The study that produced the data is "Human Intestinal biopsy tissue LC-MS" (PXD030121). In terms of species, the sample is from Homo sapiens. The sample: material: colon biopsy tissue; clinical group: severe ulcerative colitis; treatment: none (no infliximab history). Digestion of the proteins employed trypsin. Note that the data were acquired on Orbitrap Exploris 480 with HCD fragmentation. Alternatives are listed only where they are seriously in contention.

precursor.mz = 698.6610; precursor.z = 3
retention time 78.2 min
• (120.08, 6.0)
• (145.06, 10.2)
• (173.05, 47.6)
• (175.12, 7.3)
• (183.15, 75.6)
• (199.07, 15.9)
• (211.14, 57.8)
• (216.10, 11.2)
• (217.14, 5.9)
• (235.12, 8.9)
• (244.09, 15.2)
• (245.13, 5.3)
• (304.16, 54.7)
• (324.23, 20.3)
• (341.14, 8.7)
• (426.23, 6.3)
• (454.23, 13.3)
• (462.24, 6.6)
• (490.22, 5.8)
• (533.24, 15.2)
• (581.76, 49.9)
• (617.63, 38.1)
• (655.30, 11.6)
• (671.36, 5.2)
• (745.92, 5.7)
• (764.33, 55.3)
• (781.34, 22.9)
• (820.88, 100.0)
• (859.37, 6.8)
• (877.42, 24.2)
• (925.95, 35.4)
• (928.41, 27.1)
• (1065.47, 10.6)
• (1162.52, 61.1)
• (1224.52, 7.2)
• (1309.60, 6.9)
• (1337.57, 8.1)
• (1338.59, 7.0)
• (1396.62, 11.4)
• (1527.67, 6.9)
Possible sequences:
  N(deam)GAPIIMSFPHFYQADER (high, 95%)
Elemental formula: C95H136N24O28S
Theoretical neutral mass: 2092.9677 Da
Precursor error: -3.1 ppm
Backbone bonds with an ion: 14 of 17
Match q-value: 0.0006
Protein match: Lysosome membrane protein 2 (SCARB2, Q14108)
Position in protein: 331-348
Taxon: Homo sapiens
Order taken from the database: N1-G2, Y13-Q14, A15-D16
Interpreted peaks:
820.88,y13 2+
183.15,PI-CO internal
1162.52,y9
211.14,PI internal
764.33,y12 2+
304.16,y2
581.76,y9 2+
173.05,b2
617.63,y15 3+
925.95,y15 2+
928.41,y7
877.42,y14 2+
781.34,y6
324.23,PII internal
533.24,y8 2+
244.09,b3
454.23,b5
655.30,y10 2+
1396.62,y11
216.10,a3
1065.47,y8
145.06,a2
235.12,PH internal
341.14,b4
175.12,y1
1309.60,y10
1527.67,y12
426.23,a5
120.08,imm F
217.14,IM-CO internal
490.22,y4
245.13,IM internal